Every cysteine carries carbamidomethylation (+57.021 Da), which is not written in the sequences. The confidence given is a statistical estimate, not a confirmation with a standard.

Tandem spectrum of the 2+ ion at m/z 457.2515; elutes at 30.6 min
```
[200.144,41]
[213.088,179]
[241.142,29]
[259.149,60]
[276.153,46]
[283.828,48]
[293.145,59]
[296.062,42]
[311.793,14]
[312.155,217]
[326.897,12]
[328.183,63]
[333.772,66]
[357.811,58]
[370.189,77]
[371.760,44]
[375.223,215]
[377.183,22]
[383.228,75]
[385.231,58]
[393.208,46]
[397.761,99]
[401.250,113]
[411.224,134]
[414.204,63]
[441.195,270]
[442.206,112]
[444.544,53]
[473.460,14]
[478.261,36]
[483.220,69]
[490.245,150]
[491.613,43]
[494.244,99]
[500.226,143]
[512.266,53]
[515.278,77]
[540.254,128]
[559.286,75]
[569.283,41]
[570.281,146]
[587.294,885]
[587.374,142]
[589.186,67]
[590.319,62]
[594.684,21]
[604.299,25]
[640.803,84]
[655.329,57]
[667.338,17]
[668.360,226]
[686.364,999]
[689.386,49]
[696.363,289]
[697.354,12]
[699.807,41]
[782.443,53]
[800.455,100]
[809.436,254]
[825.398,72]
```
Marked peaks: 276.153 = y2 +EK; 375.223 = y3 +V; 490.245 = y4 +D; 587.294 = y5 +P; 686.364 = y6 +V; 569.283 = y5-H2O; 570.281 = y5-NH3; 668.360 = y6-H2O; 441.195 = PDVE internal
Best hit: NIVPDVEK
Est. probability: 0.99
Mods: none
Formula: C40H68N10O14
Error: -3.5 ppm
Explained intensity: 44%
Cleavages seen: 5 of 7
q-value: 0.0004
Order taken from the database: N1-I2, E7-K8

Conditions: Protease for the digest: trypsin. Spectra were acquired on timsTOF Pro.